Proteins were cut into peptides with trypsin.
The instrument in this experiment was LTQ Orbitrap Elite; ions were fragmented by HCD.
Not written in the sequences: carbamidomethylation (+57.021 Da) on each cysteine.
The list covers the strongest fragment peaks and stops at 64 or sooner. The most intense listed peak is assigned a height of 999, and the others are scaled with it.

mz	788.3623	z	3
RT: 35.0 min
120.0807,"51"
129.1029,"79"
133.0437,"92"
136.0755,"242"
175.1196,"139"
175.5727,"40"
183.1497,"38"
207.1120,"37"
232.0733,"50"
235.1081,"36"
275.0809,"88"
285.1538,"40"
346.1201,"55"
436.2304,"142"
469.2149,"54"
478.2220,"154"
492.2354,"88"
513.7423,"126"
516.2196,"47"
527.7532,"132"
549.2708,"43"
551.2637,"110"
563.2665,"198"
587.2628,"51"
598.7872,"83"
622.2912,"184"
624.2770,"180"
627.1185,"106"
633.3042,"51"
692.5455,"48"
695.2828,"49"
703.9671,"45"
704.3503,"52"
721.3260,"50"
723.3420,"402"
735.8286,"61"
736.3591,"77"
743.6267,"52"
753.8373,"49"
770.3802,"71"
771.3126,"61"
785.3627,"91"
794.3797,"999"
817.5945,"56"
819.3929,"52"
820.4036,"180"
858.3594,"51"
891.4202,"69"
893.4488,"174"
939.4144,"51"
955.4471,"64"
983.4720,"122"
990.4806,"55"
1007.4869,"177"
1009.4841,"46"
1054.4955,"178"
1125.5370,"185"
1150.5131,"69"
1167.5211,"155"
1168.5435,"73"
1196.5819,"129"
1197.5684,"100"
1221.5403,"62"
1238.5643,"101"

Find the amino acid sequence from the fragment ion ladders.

The precursor's neutral mass is 2362.065 Da, given m/z 788.3623 and charge 3+.

From the C-terminus, the y series, with water plus one proton (19.018) as its origin:
y1 175.1196: +156.1018 = R
y3 436.2304: +261.1108 = a gap, perhaps F + N
y4 551.2637: +115.0333 = D
y5 622.2912: +71.0275 = A
y6 723.3420: +101.0508 = T
y7 794.3797: +71.0377 = A
y8 893.4488: +99.0691 = V
y9 1007.4869: +114.0381 = N
y10 1167.5211: +160.0342 = C(+57.02)
y11 1238.5643: +71.0432 = A
Taking the last y ion from MH+ leaves 1124.51 = a gap, left open

Beginning at a proton (1.007), read the b ions from the N-terminus:
b ion 624.2770: +623.2697 = a gap, left open
b ion 721.3260: +97.0490 = P
b ion 820.4036: +99.0776 = V
b ion 983.4720: +163.0684 = Y
b ion 1054.4955: +71.0235 = A
b ion 1125.5370: +71.0415 = A
b ion 1196.5819: +71.0449 = A

Together the steps give {623.2697}PVYAAACNVATAD{261.1108}R, with each open stretch written as its mass.

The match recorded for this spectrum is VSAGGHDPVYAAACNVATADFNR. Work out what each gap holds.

623.2697: VSAGGHD, 623.266 by calculation
261.1108: FN, 261.111 by calculation
Total: 2362.076 Da calculated, 2362.065 Da from the precursor.

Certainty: almost certain
Assignments:
175.1196,y1
436.2304,y3
551.2637,y4
622.2912,y5
723.3420,y6
794.3797,y7
893.4488,y8
1007.4869,y9
1167.5211,y10
1238.5643,y11
624.2770,b7
721.3260,b8
820.4036,b9
983.4720,b10
492.2354,b10²⁺
1054.4955,b11
527.7532,b11²⁺
1125.5370,b12
563.2665,b12²⁺
1196.5819,b13
598.7872,b13²⁺
735.8286,b15²⁺
785.3627,b16²⁺
990.4806,y9-NH3
1150.5131,y10-NH3
1221.5403,y11-NH3
955.4471,b20-H2O²⁺
207.1120,int(YA-CO)
235.1081,int(YA)
275.0809,int(CN)
346.1201,int(ACN)
120.0807,Imm-F
133.0437,Imm-C(cam)
136.0755,Imm-Y